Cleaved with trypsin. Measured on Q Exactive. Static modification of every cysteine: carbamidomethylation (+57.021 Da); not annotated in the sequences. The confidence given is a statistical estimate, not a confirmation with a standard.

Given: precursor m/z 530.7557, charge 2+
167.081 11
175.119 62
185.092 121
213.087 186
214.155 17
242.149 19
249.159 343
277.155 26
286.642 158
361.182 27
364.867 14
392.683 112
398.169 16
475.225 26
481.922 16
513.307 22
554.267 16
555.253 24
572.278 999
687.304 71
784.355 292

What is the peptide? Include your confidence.
1. LYPDPNGER	near certain, 99%

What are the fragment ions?
175.12 is y1, 185.09 is int(PD-CO), 213.09 is int(PD), 249.16 is a2, 277.16 is b2, 286.64 is y5++, 361.18 is y3, 392.68 is y7++, 398.17 is int(PNGE), 475.23 is y4, 554.27 is y5-H2O, 555.25 is y5-NH3, 572.28 is y5, 687.30 is y6, 784.36 is y7

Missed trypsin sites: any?
None.

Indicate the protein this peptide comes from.
Histidinol-phosphate aminotransferase 1 (hisC1, Q9HVX0), residues 56 to 64.